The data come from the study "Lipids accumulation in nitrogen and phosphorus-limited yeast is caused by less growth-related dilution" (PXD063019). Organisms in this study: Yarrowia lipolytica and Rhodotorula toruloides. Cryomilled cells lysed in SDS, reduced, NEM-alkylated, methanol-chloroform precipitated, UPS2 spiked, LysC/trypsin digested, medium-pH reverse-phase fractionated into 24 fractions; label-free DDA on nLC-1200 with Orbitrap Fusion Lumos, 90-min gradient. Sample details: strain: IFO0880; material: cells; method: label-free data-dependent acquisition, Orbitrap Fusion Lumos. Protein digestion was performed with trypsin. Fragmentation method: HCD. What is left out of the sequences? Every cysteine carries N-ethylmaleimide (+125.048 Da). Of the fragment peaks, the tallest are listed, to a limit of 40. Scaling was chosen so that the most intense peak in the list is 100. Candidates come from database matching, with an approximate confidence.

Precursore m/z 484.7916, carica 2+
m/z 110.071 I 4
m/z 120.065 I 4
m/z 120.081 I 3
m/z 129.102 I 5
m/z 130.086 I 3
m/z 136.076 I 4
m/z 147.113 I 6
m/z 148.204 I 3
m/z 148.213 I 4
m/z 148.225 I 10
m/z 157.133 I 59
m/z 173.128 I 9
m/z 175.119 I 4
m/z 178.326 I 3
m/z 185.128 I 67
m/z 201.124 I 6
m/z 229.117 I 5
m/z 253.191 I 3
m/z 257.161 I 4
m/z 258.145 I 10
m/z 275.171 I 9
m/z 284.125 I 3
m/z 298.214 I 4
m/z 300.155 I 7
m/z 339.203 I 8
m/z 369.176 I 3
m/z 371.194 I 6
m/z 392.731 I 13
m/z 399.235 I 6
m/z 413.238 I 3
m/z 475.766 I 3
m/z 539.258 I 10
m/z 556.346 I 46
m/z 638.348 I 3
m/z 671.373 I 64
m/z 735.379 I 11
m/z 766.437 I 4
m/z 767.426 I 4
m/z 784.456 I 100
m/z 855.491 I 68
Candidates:
#1 IALDAPIQK [0.50]
#2 LALDAPIQK [0.50]
Neutral mass: 967.569 Da
Labelled peaks under the best match:
ion	m/z
y(1)-H2O	129.10
y(1)-NH3	130.09
y(1)	147.11
a(2)	157.13
b(2)	185.13
internal-LD-CO	201.12
internal-LD	229.12
y(2)-H2O	257.16
y(2)-NH3	258.15
y(2)	275.17
internal-DAP	284.13
b(3)	298.21
internal-ALD	300.16
internal-PIQ	339.20
internal-ALDA	371.19
y(7)²⁺	392.73
b(4)	413.24
y(5)	556.35
y(6)	671.37
y(7)-NH3	767.43
y(7)	784.46
y(8)	855.49